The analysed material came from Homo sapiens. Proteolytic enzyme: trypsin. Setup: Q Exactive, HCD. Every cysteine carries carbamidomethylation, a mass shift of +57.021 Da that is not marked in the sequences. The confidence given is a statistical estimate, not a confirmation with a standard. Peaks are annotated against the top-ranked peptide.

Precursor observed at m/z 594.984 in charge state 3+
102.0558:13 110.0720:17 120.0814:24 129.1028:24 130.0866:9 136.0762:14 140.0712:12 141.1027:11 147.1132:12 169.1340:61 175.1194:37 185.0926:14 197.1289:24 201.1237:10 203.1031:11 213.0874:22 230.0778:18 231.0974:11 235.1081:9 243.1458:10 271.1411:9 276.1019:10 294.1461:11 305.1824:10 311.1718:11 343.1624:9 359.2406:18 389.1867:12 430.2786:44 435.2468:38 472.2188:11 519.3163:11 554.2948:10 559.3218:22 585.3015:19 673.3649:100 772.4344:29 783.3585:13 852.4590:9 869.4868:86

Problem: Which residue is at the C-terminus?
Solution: Arginine (R)

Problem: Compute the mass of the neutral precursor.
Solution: 1781.930 Da, where the mass equals 3 times (m/z − 1.00728).

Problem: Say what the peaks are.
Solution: 175.1194 [y1 +R], 359.2406 [y3 +AI], 430.2786 [y4 +A], 559.3218 [y5 +E], 673.3649 [y6 +N], 772.4344 [y7 +V], 869.4868 [y8 +P], 435.2468 [y8++], 231.0974 [b2 +ET], 852.4590 [y8-NH3], 213.0874 [b2-H2O], 554.2948 [b4-H2O], 783.3585 [b6-H2O], 102.0558 [a1], 203.1031 [a2], 169.1340 [int. PV-CO], 197.1289 [int. PV], 201.1237 [int. TV], 230.0778 [int. ND], 311.1718 [int. PVN], 343.1624 [int. NDL], 472.2188 [int. K(+114.04)ND], 585.3015 [int. K(+114.04)NDL]

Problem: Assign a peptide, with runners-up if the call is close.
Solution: ETVK(+114.04)NDLPVNEAAIR
Posterior probability: 99%
Alternatives: -